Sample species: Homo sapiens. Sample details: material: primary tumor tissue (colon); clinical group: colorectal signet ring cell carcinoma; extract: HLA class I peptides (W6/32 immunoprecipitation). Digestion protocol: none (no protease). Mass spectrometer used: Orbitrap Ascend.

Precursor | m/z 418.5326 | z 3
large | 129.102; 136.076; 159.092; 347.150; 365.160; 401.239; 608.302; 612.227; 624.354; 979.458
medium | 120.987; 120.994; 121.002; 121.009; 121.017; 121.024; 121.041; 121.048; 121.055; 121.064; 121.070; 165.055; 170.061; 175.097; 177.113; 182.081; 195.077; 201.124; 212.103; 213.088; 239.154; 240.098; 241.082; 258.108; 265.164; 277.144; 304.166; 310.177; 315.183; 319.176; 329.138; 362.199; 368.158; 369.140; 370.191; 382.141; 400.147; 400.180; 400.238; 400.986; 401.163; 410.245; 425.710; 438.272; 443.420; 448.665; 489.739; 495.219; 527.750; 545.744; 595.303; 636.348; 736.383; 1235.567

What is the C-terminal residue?
Y = tyrosine.

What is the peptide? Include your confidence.
QEQEDWKKY
How sure: 0.99

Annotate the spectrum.
136.076: immonium Y, 159.092: immonium W, 182.081: y1, 240.098: b2-H2O, 241.082: b2-NH3, 258.108: b2, 304.166: y4-NH3++, 310.177: y2, 368.158: b3-H2O, 369.140: b3-NH3, 370.191: y5++, 425.710: y6-H2O++, 438.272: y3, 489.739: y7-H2O++, 527.750: b8-H2O++, 612.227: b5-H2O, 624.354: y4, 979.458: y7-NH3

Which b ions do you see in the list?
b2.